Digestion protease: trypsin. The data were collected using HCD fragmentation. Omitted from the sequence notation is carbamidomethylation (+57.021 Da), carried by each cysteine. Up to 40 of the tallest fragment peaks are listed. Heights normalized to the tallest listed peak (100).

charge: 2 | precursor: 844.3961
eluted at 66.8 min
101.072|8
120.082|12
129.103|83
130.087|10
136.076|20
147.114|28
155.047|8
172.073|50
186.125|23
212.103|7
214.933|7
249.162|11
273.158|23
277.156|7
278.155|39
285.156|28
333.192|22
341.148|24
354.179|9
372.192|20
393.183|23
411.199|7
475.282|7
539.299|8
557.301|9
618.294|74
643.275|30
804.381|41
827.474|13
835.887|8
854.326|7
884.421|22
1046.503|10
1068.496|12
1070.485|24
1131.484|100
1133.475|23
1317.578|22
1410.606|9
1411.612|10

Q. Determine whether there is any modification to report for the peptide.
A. No, there is none to report.

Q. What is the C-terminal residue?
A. Lysine, symbol K.

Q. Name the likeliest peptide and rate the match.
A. GNLSGKPDDWPQDMK, 0.99

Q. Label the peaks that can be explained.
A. 101.072 is Imm-Q; 129.103 is y1-H2O; 130.087 is y1-NH3; 147.114 is y1; 155.047 is b2-NH3; 172.073 is b2; 186.125 is GK internal; 273.158 is SGK internal; 278.155 is y2; 285.156 is b3; 341.148 is PQD internal; 354.179 is b4-H2O; 372.192 is b4; 393.183 is y3; 411.199 is b5-H2O; 539.299 is b6-H2O; 557.301 is b6; 618.294 is y5; 804.381 is y6; 835.887 is parent-NH3^2; 884.421 is b9; 1070.485 is b10; 1131.484 is y9

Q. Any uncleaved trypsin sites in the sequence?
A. No missed sites.

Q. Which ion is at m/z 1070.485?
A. m/z 1070.485 is due to b10, that is, the first 10 residues (GNLSGKPDDW), charge 1+.

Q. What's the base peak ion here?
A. m/z 1131.484 is due to y9, that is, the last 9 residues (PDDWPQDMK), charge 1+.